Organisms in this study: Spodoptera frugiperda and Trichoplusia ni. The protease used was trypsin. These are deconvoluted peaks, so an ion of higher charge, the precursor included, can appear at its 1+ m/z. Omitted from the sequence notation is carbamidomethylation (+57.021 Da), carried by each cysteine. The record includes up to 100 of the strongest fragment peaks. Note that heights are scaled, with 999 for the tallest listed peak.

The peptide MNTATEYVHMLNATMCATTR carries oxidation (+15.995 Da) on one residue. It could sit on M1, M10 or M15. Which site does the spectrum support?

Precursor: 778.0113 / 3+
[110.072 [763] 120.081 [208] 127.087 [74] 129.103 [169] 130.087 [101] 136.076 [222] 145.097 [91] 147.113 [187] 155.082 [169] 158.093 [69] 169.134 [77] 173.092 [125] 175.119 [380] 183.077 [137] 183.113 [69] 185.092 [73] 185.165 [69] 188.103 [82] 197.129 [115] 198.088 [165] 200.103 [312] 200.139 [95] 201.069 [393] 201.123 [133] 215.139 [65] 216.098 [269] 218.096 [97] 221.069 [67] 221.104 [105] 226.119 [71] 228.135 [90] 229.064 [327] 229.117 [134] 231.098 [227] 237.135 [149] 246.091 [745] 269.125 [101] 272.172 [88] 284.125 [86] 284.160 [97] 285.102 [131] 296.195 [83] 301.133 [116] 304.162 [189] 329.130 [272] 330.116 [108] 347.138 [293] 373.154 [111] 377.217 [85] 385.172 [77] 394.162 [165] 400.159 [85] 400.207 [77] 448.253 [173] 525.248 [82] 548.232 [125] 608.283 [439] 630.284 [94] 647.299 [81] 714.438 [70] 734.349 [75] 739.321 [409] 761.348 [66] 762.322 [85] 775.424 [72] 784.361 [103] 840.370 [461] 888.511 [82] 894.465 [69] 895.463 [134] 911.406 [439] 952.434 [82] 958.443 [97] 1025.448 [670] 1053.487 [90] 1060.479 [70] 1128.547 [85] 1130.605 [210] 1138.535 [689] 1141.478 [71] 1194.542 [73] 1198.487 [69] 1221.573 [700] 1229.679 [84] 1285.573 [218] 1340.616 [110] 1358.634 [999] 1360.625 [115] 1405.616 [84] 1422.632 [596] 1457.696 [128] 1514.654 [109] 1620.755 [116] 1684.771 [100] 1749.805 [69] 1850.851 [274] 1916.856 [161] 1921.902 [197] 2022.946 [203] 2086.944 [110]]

Checked against y7 at 840.370, y9 at 1025.448 and y10 at 1138.535: M10 fits, no fit for M15. M10 fits b2 at 246.091, b3 at 347.138 and y12 at 1422.632; the alternative, M1, fails to. The position is M10, as in MNTATEYVHM(ox)LNATMCATTR.

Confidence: confident
Matched peaks:
1358.634  y12-64
110.072  Imm-H
246.091  b2
1221.573  y11-64
1138.535  y10
1025.448  y9
1422.632  y12
840.370  y7
911.406  y8
608.283  y5
739.321  y6
175.119  y1
229.064  b2-17
347.138  b3
1850.851  y16-64
329.130  b3-18
216.098  internal-NT
231.098  internal-TE
136.076  Imm-Y
1285.573  y11
2022.946  y18-64
1921.902  y17-64
448.253  y4
155.082  internal-TA-18
198.088  internal-NT-18
394.162  internal-TEY
237.135  internal-VH
285.102  internal-HM(ox)
1457.696  y13-64
173.092  internal-TA
1620.755  y14-64
2086.944  y18
330.116  b3-17
1684.771  y14
218.096  a2
200.139  internal-LN-28
145.097  internal-TA-28
228.135  internal-LN
377.217  y3
1405.616  y12-17
188.103  internal-NT-28
158.093  y1-17
1749.805  y15-64
761.348  y13^2